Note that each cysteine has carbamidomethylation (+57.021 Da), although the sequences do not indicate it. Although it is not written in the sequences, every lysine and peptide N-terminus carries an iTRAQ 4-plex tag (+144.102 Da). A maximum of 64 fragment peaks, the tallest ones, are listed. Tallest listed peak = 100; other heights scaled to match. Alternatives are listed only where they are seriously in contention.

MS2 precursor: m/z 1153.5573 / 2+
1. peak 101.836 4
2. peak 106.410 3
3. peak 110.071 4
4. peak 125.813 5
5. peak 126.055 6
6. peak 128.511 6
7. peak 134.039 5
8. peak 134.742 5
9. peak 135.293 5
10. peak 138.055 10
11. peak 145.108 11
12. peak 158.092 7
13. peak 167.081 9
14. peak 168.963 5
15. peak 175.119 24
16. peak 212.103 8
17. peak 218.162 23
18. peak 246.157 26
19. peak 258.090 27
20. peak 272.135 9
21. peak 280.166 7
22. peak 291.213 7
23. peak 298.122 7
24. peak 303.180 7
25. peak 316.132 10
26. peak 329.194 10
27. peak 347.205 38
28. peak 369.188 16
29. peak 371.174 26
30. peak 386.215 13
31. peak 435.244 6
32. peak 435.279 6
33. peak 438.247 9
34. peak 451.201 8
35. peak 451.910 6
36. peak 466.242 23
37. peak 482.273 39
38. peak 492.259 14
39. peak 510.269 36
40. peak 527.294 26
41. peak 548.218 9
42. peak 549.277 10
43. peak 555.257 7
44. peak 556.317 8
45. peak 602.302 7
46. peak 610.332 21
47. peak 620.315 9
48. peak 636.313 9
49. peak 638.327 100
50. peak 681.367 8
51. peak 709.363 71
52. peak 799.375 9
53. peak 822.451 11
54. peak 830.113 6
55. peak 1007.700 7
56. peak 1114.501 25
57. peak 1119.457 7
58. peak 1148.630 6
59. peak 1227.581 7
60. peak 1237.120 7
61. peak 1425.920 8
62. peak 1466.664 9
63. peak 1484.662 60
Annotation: 638.327 = b4, 709.363 = b5, 1484.662 = y12, 482.273 = a3, 347.205 = b2, 510.269 = b3, 258.090 = int PC, 371.174 = int LPC, 246.157 = b1, 1114.501 = y9, 175.119 = y1, 218.162 = a1, 610.332 = a4, 369.188 = y3-NH3, 492.259 = b3-H2O, 386.215 = y3, 145.108 = tag ion, 822.451 = b6, 316.132 = int PSM, 549.277 = y4, 329.194 = b2-H2O, 272.135 = y2-NH3, 636.313 = y5, 620.315 = b4-H2O, 1466.664 = y12-H2O, 799.375 = y6, 681.367 = a5, 212.103 = int PN, 1227.581 = y10, 555.257 = int PCLPS, 298.122 = int PSM-H2O, 158.092 = y1-NH3
Shortlist:
1. TTYQALPCLPSMYSYPNR [99%]
Molecular formula: C100[13C]3H156N25[15N]O30S2
Calculated mass: 2305.0993 Da
Error: +0.3 ppm
Share of listed intensity explained: 75%
Bonds covered: 13 of 17
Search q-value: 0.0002
Protein: Coatomer subunit alpha (Copa, Q8CIE6)
Protein positions: 968-985
Organism: Mus musculus
Measured neutral mass: 2305.100 Da
Order not fixed by the main ion series: P7-C8, P10-M12, P16-N17

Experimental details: The sample comes from Mus musculus. Cleavage enzyme: trypsin. The mass spectrometer was Q Exactive.